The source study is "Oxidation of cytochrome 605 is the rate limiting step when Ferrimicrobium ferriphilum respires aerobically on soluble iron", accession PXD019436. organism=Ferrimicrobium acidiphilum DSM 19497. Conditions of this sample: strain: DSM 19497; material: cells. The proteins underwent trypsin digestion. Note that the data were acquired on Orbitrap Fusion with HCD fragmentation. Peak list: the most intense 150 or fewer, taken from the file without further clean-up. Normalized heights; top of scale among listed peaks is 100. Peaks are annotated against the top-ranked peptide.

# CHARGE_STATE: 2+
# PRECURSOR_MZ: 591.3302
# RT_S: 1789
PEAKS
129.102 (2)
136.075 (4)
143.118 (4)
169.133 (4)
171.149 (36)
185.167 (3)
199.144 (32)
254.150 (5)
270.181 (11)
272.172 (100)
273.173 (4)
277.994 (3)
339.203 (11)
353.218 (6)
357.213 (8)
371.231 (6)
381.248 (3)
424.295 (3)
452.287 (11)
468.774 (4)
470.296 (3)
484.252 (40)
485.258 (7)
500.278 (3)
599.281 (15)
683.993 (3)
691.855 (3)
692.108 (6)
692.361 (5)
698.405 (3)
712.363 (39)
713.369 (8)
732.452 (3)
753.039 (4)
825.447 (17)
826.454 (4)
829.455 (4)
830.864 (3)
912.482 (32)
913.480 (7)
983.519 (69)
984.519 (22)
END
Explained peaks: a2 at 171.149, b2 at 199.144, b3 at 270.181, y2 at 272.172, y2 13C at 273.173, b4-18 at 339.203, b4 at 357.213, VASI internal at 371.231, b5-18 at 452.287, b5 at 470.296, y4 at 484.252, y4 13C at 485.258, y5 at 599.281, b7 at 698.405, y6 at 712.363, y6 13C at 713.369, y7 at 825.447, y7 13C at 826.454, y8 at 912.482, y8 13C at 913.480, y9 at 983.519, y9 13C at 984.519
Candidate peptides:
1. VVASILDPDPR: 99%
Formula: C52H88N14O17
Theoretical neutral mass: 1180.6452 Da
Precursor mass error: +0.6 ppm
Bonds covered: 7 of 10
Residues the ladder does not order: P8-D9, P10-R11